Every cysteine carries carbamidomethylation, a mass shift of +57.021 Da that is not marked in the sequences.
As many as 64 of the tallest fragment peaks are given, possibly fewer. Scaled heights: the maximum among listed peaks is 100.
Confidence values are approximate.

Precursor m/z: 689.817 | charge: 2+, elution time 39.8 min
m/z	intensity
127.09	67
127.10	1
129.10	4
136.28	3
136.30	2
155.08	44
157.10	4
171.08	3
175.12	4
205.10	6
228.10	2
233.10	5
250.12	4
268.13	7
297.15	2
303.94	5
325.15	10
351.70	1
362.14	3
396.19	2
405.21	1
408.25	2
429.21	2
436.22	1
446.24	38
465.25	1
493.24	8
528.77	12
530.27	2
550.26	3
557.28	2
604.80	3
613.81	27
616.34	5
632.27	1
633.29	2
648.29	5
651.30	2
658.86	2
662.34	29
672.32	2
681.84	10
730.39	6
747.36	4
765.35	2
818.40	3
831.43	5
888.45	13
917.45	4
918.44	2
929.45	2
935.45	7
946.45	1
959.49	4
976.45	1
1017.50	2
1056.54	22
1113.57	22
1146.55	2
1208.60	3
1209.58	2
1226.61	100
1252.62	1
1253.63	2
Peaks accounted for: 405.21 = y4, 648.29 = y7 +GDA, 747.36 = y8 +V, 818.40 = y9 +A, 946.45 = y10 +Q, 1017.50 = y11 +A, 1146.55 = y12 +E, 233.10 = b2 +TM, 362.14 = b3 +E, 632.27 = b6 +AQA, 929.45 = y10-NH3, 205.10 = a2
Ranked matches: {"TMEAQAVGDASGKN": 0.90}
Modifications: none
Theoretical neutral mass: 1377.6194 Da
Intensity explained: 7%
Bonds covered: 7 of 13
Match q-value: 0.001
Organism: Mus musculus

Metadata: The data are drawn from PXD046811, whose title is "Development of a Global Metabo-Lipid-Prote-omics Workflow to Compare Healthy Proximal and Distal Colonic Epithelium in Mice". organism=Mus musculus. Proteins were cut into peptides with trypsin. Acquisition details: instrument Q Exactive HF-X, fragmentation HCD.